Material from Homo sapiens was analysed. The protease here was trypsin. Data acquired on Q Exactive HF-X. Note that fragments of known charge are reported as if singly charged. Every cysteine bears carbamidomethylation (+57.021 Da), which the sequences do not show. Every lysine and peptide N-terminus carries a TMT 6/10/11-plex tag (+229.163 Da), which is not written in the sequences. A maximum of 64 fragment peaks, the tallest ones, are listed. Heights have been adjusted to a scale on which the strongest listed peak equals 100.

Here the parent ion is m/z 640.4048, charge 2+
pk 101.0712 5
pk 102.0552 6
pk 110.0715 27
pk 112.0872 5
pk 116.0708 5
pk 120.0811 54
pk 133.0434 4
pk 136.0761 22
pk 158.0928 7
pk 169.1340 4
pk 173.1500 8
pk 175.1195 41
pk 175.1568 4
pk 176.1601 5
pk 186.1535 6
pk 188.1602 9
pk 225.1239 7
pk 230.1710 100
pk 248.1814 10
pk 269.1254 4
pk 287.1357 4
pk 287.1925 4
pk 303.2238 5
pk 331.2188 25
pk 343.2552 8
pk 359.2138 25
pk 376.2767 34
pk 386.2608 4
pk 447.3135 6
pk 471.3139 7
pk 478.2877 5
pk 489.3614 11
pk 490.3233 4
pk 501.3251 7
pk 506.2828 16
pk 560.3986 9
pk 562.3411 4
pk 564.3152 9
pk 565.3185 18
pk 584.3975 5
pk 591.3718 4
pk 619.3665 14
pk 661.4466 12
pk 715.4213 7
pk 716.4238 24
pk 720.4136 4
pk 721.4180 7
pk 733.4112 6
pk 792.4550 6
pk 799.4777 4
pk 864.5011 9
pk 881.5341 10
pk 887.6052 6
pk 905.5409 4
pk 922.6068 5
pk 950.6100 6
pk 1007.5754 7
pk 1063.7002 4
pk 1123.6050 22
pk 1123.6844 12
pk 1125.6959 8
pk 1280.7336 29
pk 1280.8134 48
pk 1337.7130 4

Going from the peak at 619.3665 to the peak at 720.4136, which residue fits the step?
gap=101.0471; residue=threonine (T); residue mass=101.0477

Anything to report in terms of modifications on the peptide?
No reportable modification.

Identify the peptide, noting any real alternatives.
EFLTALK
P(correct): 99%
Not ruled out: none in contention

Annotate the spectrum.
376.28 -> y1+; 489.36 -> y2+; 560.40 -> y3+; 661.45 -> y4+; 359.21 -> b1+; 506.28 -> b2+; 619.37 -> b3+; 720.41 -> b4+; 331.22 -> a1+; 478.29 -> a2+; 591.37 -> a3+; 102.06 -> imm E; 120.08 -> imm F; 230.17 -> cleaved tag

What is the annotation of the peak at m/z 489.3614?
The peak at m/z 489.3614 is assigned to y2+, which represents the last 2 residues (LK), charge 1+.